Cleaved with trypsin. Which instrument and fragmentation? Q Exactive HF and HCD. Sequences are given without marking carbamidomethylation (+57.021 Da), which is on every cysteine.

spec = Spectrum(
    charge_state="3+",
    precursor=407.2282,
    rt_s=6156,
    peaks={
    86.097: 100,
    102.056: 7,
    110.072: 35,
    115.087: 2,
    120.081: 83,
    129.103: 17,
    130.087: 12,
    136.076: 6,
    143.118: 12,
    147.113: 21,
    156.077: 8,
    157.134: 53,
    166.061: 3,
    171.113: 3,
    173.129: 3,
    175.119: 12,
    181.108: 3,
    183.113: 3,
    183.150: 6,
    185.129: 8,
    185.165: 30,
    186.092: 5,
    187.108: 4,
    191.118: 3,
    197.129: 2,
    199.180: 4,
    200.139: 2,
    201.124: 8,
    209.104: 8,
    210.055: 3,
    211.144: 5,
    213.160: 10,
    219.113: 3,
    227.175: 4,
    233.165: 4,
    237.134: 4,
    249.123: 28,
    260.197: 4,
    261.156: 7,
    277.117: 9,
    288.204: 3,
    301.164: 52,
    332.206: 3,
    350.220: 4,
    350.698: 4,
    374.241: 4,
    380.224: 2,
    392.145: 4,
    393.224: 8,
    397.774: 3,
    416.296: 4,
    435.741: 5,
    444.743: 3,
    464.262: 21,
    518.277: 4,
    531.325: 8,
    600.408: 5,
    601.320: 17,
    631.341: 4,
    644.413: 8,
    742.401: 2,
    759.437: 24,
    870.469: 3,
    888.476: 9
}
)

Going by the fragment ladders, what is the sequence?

Precursor: m/z 407.2282; charge: 3+; neutral mass: 1218.663 Da.

y fragments, read from the C-terminus, starting with one water and one proton (19.018):
y1 147.113: +128.095 = K
y2 260.197: +113.084 = L/I
y3 416.296: +156.099 = R
y4 531.325: +115.029 = D
y5 644.413: +113.088 = L/I
y6 759.437: +115.024 = D
y7 888.476: +129.039 = E
The last y ion falls 331.19 short of MH+, which corresponds to a stretch of undetermined residues

Result: (331.19 Da)EDLDRLK, incomplete where a mass is shown. I and L are not distinguished.

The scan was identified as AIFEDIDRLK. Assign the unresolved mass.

331.19: AIF, 331.190 by calculation
Calculated mass 1218.661 Da; observed 1218.663 Da.

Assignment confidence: almost certain, 99%
What each peak is:
imm(L/I) 86.097
imm(F) 120.081
a2 157.134
FE-CO internal 249.123
y6 759.437
y1 147.113
y1-H2O 129.103
y1-NH3 130.087
FE internal 277.117
y7 888.476
y4 531.325
y5 644.413
b2 185.129
imm(E) 102.056
y7-H2O^2+ 435.741
y8^2+ 518.277
y2 260.197
y3 416.296
FED internal 392.145
y7^2+ 444.743
y7-H2O 870.469
y6^2+ 380.224
y3-NH3^2+ 200.139